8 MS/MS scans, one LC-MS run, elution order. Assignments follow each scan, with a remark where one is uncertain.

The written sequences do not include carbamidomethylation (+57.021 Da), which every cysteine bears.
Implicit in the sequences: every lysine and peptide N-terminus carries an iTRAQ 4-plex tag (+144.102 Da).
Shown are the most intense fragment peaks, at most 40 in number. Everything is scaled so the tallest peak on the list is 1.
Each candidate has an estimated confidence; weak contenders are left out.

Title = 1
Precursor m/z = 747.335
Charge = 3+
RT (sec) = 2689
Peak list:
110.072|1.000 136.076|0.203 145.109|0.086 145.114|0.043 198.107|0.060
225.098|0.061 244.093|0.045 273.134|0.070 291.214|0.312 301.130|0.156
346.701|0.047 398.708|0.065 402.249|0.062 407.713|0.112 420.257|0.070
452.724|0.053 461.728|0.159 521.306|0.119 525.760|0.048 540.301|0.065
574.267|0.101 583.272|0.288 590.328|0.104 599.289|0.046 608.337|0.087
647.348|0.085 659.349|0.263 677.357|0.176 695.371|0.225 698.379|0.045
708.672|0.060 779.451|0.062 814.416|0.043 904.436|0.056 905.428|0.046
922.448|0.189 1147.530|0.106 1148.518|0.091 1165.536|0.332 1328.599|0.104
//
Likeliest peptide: RQQYSDQDYHS[Phospho]STEK (fair, 80%) or RQQYSDQDYHSS[Phospho]TEK (speculative, 15%)
The doubt is over which residue is modified.
Peak annotations for the leading candidate: {"immonium H": 110.07, "immonium Y": 136.08, "tag ion": 145.11, "internal DQ": 244.09, "internal YH-CO": 273.13, "y1": 291.21, "internal YH": 301.13, "y2-H2O": 402.25, "y6-H3PO4++": 407.71, "y2": 420.26, "b6-H2O++": 452.72, "b6++": 461.73, "y3": 521.31, "b7++": 525.76, "b3-NH3": 540.30, "b8-H2O++": 574.27, "b8++": 583.27, "y4-H2O": 590.33, "y4": 608.34, "y5-H3PO4": 677.36, "y6-H3PO4": 814.42, "b6-H2O": 904.44, "b6-NH3": 905.43, "b6": 922.45, "b8-H2O": 1147.53, "b8-NH3": 1148.52, "b8": 1165.54, "b9": 1328.60}

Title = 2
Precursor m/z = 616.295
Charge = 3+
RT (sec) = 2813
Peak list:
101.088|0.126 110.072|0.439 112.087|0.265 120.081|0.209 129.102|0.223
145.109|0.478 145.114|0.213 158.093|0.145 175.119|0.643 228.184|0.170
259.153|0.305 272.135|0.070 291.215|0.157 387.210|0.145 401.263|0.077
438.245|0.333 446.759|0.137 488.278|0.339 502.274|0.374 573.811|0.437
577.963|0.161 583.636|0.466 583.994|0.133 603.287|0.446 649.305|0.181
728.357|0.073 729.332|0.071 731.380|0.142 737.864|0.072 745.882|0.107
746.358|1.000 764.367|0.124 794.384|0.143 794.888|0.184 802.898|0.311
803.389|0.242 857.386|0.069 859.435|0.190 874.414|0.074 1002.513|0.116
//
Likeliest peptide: NQTDKQPSGS[Phospho]FNR (fair, 70%) or NQTDKQPS[Phospho]GSFNR (speculative, 30%)
The doubt is over which residue is modified.
Peak annotations for the leading candidate: {"immonium R-NH3": 112.09, "immonium F": 120.08, "tag ion": 145.11, "y1-NH3": 158.09, "y1": 175.12, "b1": 259.15, "y2-NH3": 272.14, "b2": 387.21, "internal KQ": 401.26, "b5++": 438.25, "b6++": 502.27, "y9-H3PO4++": 573.81, "prec-H3PO4+++": 583.64, "b4": 603.29, "y6-H3PO4": 649.31, "y12-H3PO4++": 745.88, "y7-H3PO4": 746.36, "y8-H3PO4": 874.41}

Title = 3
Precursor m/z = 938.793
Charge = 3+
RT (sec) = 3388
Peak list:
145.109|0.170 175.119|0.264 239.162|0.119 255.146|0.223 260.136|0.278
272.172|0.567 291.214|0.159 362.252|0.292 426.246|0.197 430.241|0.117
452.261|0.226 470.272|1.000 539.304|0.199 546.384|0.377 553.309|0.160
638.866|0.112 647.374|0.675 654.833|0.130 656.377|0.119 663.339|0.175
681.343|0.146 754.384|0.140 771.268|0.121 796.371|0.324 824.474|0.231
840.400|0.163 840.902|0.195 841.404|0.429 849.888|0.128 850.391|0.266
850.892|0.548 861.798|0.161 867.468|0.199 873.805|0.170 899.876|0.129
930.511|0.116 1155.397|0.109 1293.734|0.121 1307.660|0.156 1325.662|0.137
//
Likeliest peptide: DLGHNDKSST[Phospho]PGLKSNT[Phospho]PTPR (fair, 65%) or DLGHNDKSST[Phospho]PGLKSNTPT[Phospho]PR (speculative, 15%) or DLGHNDKS[Phospho]STPGLKSNT[Phospho]PTPR (speculative, 5%)
The doubt is over which residue is modified.
Peak annotations for the leading candidate: {"tag ion": 145.11, "y1": 175.12, "y2-NH3": 255.15, "b1": 260.14, "y2": 272.17, "b3": 430.24, "y4-H2O": 452.26, "y4": 470.27, "y5-H3PO4": 553.31, "y11-H3PO4++": 647.37, "b5-H2O": 663.34, "b5": 681.34, "y7-H3PO4": 754.38, "b6": 796.37, "y11-H3PO4": 1293.73, "b10-H3PO4": 1325.66}

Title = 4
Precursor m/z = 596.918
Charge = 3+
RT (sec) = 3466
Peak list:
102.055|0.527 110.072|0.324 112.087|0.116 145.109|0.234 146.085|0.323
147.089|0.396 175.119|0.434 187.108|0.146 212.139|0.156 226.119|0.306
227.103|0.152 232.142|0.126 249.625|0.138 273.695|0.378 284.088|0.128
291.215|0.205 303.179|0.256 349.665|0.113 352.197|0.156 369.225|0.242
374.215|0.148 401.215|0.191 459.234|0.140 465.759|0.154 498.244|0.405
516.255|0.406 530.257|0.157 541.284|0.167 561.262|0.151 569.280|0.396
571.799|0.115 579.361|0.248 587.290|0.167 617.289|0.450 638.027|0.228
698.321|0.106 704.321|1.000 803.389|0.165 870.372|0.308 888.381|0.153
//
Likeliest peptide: SAS[Phospho]SGAEGDVSSEREP (tentative, 55%) or SASS[Phospho]GAEGDVSSEREP (tentative, 40%)
The doubt is over which residue is modified.
Peak annotations for the leading candidate: {"immonium E": 102.06, "immonium R-NH3": 112.09, "tag ion": 145.11, "y2-H2O": 227.10, "b1": 232.14, "b2": 303.18, "y3": 401.22, "b4-H3PO4": 459.23, "b5-H3PO4": 516.26, "y4": 530.26, "b6-H3PO4": 587.29, "y5": 617.29, "y6": 704.32, "y7": 803.39, "b9-H3PO4": 888.38}

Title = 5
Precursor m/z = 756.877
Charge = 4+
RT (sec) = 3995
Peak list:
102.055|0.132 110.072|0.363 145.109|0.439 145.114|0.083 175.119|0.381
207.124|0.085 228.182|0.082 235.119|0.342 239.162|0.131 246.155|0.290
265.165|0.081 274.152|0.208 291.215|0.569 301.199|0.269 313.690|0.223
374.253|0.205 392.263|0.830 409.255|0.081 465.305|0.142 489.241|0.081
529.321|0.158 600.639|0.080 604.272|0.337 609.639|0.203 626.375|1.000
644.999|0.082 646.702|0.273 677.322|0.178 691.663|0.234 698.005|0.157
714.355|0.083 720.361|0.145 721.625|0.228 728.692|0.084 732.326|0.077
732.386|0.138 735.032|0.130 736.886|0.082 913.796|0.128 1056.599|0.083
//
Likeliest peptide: ESGADGASTS[Phospho]PRNQNKPFSVPHTK (tentative, 60%) or ESGADGAS[Phospho]TSPRNQNKPFSVPHTK (speculative, 20%) or ESGADGAST[Phospho]SPRNQNKPFSVPHTK (speculative, 10%)
The doubt is over which residue is modified.
Peak annotations for the leading candidate: {"immonium E": 102.06, "immonium H": 110.07, "tag ion": 145.11, "internal PH-CO": 207.12, "internal PH": 235.12, "a1": 246.16, "y3++": 265.17, "b1": 274.15, "y1": 291.22, "y4++": 313.69, "y2-H2O": 374.25, "y2": 392.26, "b4": 489.24, "y3": 529.32, "b5": 604.27, "y4": 626.38, "y14+++": 646.70, "b7": 732.33, "prec-H3PO4++++": 732.39, "y8": 1056.60}

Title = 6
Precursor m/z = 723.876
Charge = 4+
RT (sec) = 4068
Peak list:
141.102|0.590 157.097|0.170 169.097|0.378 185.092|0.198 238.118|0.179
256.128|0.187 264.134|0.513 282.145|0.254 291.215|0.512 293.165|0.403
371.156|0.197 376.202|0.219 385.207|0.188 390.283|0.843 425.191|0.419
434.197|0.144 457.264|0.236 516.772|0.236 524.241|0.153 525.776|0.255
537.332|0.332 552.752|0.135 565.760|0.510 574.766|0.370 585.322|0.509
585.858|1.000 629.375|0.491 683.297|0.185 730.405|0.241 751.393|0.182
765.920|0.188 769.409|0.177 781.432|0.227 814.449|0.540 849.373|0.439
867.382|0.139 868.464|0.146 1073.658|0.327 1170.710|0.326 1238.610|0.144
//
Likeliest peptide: RSS[Phospho]QPSPTTVPASDSPPAKQDVK (tentative, 50%) or RS[Phospho]SQPSPTTVPASDSPPAKQDVK (tentative, 45%)
The doubt is over which residue is modified.
Peak annotations for the leading candidate: {"internal PA-CO": 141.10, "internal PS-CO": 157.10, "internal PA": 169.10, "internal PS": 185.09, "internal PAS-H2O": 238.12, "internal PAS": 256.13, "internal PSP-H2O": 264.13, "internal PSP": 282.15, "y1": 291.22, "b4-H3PO4++": 293.17, "internal PASD": 371.16, "b6-H3PO4++": 385.21, "y2": 390.28, "b6-H2O++": 425.19, "b6++": 434.20, "b3-H3PO4": 457.26, "b8-H2O++": 524.24, "y7++": 537.33, "b9-H2O++": 574.77, "b4-H3PO4": 585.32, "y8++": 585.86, "y9++": 629.38, "b4": 683.30, "y11++": 730.41, "y12++": 765.92, "b6-H3PO4": 769.41, "internal PPAKQD": 781.43, "y13++": 814.45, "b6-H2O": 849.37, "b6": 867.38, "y7": 1073.66, "y8": 1170.71}

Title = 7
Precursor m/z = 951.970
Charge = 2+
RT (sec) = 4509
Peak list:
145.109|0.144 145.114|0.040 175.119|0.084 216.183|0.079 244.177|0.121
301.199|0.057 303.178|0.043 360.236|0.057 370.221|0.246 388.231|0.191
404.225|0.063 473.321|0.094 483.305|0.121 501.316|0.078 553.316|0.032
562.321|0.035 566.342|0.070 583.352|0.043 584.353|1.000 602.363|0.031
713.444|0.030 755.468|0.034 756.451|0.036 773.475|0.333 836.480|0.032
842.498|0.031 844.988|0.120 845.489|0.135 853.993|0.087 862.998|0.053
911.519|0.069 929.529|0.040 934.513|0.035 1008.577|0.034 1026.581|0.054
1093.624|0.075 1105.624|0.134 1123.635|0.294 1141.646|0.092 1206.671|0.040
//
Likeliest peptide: VGSLT[Phospho]PPSS[Phospho]PKTQR (good, 95%)
Peak annotations: {"tag ion": 145.11, "y1": 175.12, "a1": 216.18, "b1": 244.18, "b2": 301.20, "y2": 303.18, "a3": 360.24, "b3-H2O": 370.22, "b3": 388.23, "y3": 404.23, "a4": 473.32, "b4-H2O": 483.31, "b4": 501.32, "y9-H3PO4++": 562.32, "b5-H3PO4": 584.35, "y5-H2O": 755.47, "y5-NH3": 756.45, "y5": 773.48, "y6-H3PO4": 842.50, "y7-H3PO4": 929.53, "y8-H3PO4": 1026.58, "y9-H3PO4": 1123.64}

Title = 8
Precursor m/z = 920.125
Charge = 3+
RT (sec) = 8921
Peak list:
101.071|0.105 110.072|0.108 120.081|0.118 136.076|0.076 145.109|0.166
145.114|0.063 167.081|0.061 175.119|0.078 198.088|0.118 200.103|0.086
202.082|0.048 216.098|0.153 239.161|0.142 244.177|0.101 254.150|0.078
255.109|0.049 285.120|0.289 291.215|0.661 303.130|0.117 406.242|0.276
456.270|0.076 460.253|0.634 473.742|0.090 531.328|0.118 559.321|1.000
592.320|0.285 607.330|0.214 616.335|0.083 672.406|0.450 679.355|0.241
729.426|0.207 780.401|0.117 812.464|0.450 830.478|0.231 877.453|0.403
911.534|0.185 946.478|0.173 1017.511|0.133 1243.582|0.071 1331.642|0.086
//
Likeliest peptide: VSEVIGTVSNTVAQNAS[Phospho]PTSWDK (firm, 98%)
Peak annotations: {"immonium Q": 101.07, "tag ion": 145.11, "internal NT-H2O": 198.09, "internal AQ": 200.10, "internal SN": 202.08, "internal NT": 216.10, "b1": 244.18, "internal SNT-H2O": 285.12, "y1": 291.22, "internal SNT": 303.13, "y2": 406.24, "b3": 460.25, "y7-H3PO4++": 473.74, "a4": 531.33, "b4": 559.32, "y3": 592.32, "b5": 672.41, "y4": 679.36, "b6": 729.43, "y5": 780.40, "b7-H2O": 812.46, "b7": 830.48, "y6": 877.45, "b8-H2O": 911.53, "y7-H3PO4": 946.48, "y8-H3PO4": 1017.51}

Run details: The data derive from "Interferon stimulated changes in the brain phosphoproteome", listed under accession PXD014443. The biological source of the sample is Mus musculus. Cleaved with trypsin. Instrument used: Q Exactive.